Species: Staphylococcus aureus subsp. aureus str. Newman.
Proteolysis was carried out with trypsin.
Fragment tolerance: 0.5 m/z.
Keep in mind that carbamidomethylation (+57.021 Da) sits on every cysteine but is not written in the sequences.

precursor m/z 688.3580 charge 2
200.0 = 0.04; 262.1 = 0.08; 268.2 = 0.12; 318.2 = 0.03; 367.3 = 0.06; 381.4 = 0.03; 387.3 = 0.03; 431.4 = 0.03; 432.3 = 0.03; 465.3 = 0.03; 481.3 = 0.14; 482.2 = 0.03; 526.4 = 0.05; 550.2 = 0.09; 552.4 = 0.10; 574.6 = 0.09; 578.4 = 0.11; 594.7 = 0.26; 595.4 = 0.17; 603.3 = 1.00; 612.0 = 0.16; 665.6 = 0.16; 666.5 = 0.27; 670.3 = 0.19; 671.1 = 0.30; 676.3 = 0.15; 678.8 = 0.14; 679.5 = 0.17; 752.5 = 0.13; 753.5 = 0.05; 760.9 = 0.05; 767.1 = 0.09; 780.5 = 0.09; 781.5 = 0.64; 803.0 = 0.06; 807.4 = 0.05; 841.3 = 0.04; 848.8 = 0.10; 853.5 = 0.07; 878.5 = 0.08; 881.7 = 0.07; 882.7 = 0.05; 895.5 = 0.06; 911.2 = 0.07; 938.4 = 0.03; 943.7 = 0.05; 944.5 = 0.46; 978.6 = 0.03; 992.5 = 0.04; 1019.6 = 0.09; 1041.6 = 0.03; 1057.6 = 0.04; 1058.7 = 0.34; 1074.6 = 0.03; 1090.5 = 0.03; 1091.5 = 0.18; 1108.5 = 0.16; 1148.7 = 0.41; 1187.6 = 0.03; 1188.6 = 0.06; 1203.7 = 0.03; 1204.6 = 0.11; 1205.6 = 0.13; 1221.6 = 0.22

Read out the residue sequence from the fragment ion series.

The precursor at m/z 688.3580, charge 2+, has a neutral mass of 1374.701 Da.

y series, C-terminal end first, starting from the mass of water plus a proton (19.018):
y? 268.2: +249.2 = a stretch of undetermined residues
y? 367.3: +99.1 = V
y? 481.3: +114.0 = N
y? 552.4: +71.1 = A
y? 666.5: +114.1 = N
y? 781.5: +115.0 = D
y? 944.5: +163.0 = Y
y? 1058.7: +114.2 = N
y? 1205.6: +146.9 = F
The last y ion falls 170.1 short of MH+, which corresponds to perhaps A + V, or G + L/I (order unknown)

From a start of one proton (1.007), the b ions read from the N-terminal end:
b? 318.2: +317.2 = perhaps M + W (order unknown)
b? 432.3: +114.1 = N
b? 595.4: +163.1 = Y
b? 895.5: +300.1 = perhaps H + Y, or N + W (order unknown)
b? 1108.5: +213.0 = perhaps G + R, or N + V (order unknown)
b? 1221.6: +113.1 = L/I
MH+ minus water minus the last b ion: 136.1 = a stretch of undetermined residues

That gives <gap 170.1>FNYDNANVL<gap 136.1>; these steps do not settle the rest. L is written for L/I.

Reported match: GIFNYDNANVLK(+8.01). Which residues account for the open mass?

GI weighs 170.106, for the gap of 170.1.
K(+8.01) weighs 136.109, for the gap of 136.1.
Its calculated mass is 1374.702 Da, and the precursor gives 1374.701.

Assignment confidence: 99%
Matched peaks:
268.2,y2
318.2,b3
367.3,y3
432.3,b4
481.3,y4
482.2,y4 isotope
552.4,y5
578.4,b5-NH3
595.4,b5
603.3,y10++
666.5,y6
679.5,precursor-H2O++
781.5,y7
807.4,b7-NH3
878.5,b8-NH3
895.5,b8
944.5,y8
992.5,b9-NH3
1041.6,y9-NH3
1058.7,y9
1090.5,b10-H2O
1091.5,b10-NH3
1108.5,b10
1187.6,y10-H2O
1188.6,y10-NH3
1203.7,b11-H2O
1204.6,b11-NH3
1205.6,y10
1221.6,b11